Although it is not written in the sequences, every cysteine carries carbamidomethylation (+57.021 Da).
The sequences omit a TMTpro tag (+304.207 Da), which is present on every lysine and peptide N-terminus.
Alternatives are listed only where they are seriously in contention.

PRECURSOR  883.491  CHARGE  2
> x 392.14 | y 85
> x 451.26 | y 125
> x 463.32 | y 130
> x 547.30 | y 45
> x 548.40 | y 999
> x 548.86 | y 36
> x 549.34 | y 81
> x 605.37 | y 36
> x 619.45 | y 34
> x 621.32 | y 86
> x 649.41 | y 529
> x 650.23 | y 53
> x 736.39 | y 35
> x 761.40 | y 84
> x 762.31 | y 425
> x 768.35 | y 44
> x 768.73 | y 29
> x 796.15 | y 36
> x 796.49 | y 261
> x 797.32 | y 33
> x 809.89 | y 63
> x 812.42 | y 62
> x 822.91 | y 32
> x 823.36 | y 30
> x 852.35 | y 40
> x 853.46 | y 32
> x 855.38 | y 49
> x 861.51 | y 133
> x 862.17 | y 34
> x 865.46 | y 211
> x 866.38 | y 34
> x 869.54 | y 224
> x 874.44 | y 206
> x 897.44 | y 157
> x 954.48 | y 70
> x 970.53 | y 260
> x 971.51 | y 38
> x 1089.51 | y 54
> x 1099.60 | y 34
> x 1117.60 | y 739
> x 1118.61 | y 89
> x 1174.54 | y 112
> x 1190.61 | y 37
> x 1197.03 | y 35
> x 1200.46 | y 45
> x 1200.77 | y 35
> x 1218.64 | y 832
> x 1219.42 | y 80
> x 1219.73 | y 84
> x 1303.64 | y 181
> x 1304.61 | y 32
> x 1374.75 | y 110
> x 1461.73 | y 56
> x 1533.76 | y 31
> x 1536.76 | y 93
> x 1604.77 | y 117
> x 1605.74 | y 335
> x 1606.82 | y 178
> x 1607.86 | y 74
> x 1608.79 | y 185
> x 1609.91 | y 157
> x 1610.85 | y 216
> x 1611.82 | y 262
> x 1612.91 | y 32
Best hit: SAWFTGYTPK, 99%
Modified residues: only the fixed ones
Share of listed intensity explained: 59%
Bond coverage: 8 of 9
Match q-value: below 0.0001
Protein: Multimodular transpeptidase-transglycosylase (KY5_5163, A0A291QEN7)
Species: Streptomyces formicae
Neutral mass: 1764.967 Da
Ions assigned: 392.14 (b1+), 451.26 (y1+), 463.32 (b2+), 548.40 (y2+), 621.32 (a3+), 649.41 (y3+ or b3+), 796.49 (b4+), 797.32 (b4+ 13C), 812.42 (y4+), 869.54 (y5+), 874.44 (parent-H2O++), 897.44 (b5+), 954.48 (b6+), 970.53 (y6+), 971.51 (y6+ 13C), 1089.51 (a7+), 1117.60 (y7+), 1118.61 (y7+ 13C), 1190.61 (a8+), 1200.77 (b8-H2O+), 1218.64 (b8+), 1303.64 (y8+), 1304.61 (y8+ 13C), 1374.75 (y9+)

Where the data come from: Species sampled: Streptomyces formicae. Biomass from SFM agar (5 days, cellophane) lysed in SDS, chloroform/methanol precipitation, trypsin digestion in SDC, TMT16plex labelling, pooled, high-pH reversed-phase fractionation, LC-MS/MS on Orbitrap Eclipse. The digesting enzyme was trypsin. The peptide ions were fragmented by CID; the mass spectrometer was Orbitrap Eclipse. Fragment tolerance: 0.5 m/z.